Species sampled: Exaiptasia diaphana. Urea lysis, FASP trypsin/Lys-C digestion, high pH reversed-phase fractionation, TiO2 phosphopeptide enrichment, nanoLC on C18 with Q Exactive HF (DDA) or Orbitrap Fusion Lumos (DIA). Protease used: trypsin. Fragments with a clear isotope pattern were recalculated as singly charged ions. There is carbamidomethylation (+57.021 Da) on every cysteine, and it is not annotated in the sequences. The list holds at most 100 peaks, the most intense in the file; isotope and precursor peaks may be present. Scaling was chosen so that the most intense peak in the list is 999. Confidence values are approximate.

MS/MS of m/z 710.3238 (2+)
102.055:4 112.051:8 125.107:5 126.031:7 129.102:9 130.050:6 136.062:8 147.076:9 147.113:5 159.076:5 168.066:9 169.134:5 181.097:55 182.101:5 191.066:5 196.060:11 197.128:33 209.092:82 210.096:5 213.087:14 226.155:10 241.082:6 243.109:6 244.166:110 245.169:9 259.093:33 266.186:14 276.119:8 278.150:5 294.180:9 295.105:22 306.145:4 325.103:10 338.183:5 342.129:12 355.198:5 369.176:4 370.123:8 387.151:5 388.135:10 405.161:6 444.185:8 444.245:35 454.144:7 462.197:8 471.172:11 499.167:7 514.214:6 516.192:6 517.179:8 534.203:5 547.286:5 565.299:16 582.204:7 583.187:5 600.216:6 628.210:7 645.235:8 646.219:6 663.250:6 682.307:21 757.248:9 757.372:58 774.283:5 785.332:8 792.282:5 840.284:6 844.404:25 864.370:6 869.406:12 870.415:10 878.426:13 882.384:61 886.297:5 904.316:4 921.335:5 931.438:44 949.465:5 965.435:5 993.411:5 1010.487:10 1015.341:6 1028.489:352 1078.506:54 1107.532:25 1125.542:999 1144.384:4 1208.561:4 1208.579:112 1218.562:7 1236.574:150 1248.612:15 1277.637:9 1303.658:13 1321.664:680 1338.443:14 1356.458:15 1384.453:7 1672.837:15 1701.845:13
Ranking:
1. IT[+79.9663]PPSSPTDAEPK (almost certain)
Molecular formula: C58H95N14O25P | Mass error: +0.0 ppm | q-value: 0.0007 | Organism: Exaiptasia diaphana | Order not fixed by the main ion series: I1-T2, P7-D9, A10-E11
Annotation: 147.113 (y1); 244.166 (y2); 444.245 (y4); 757.372 (y7); 844.404 (y8); 931.438 (y9); 1028.489 (y10); 1125.542 (y11); 295.105 (b2); 129.102 (y1-H2O); 226.155 (y2-H2O); 355.198 (y3-H2O); 1010.487 (y10-H2O); 1107.532 (y11-H2O); 1208.579 (y12-H3PO4); 197.128 (b2-H3PO4); 294.180 (b3-H3PO4); 565.299 (b6-H3PO4); 878.426 (b9-H3PO4); 949.465 (b10-H3PO4); 1078.506 (b11-H3PO4); 369.176 (internal PPSS); 514.214 (internal PTDAE); 102.055 (Imm-E); 245.169 (y2 iso1)